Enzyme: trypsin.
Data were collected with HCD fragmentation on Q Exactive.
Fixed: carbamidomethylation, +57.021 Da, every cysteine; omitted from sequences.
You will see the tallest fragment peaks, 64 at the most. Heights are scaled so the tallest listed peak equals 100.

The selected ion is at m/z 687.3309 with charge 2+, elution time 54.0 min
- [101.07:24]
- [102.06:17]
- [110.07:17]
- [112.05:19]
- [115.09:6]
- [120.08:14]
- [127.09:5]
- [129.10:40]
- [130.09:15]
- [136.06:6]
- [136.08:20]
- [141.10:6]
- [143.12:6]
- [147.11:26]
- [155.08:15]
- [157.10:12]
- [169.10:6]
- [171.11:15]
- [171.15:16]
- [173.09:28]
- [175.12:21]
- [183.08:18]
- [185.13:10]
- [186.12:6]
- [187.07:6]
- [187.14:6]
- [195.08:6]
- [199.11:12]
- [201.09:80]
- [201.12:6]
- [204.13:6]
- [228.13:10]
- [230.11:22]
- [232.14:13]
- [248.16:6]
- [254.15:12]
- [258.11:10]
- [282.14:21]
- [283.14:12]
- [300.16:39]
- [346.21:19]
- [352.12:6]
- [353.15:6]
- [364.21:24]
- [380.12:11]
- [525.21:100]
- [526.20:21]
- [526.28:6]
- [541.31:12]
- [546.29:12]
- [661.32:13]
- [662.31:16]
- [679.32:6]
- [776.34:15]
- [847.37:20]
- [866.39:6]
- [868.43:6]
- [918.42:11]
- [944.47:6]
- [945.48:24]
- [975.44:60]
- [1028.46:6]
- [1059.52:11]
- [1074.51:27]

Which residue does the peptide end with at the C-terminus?
Lysine [K].

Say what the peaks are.
201.09 [b2], 975.44 [y11], 129.10 [y1-H2O], 300.16 [b3], 173.09 [a2], 1074.51 [y12], 147.11 [y1], 282.14 [b3-H2O], 847.37 [y9], 346.21 [y4], 183.08 [b2-H2O], 102.06 [a1], 130.09 [y1-NH3], 171.11 [int. AV], 776.34 [y8], 661.32 [y7], 546.29 [y6], 157.10 [int. VG], 918.42 [y10], 258.11 [int. AAD], 228.13 [int. VGA], 201.12 [y2-NH3], 1028.46 [b11], 143.12 [int. AV-CO], 187.07 [int. AD]

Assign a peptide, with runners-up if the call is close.
EAVVGAADDAEGAAK
Estimated confidence: 0.99

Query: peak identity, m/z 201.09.
The signal at m/z 201.09 corresponds to b2, namely the first 2 residues (EA), charge 1+.

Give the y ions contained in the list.
y1, y4, y6, y7, y8, y9, y10, y11 and y12.

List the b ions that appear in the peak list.
b2, b3 and b11.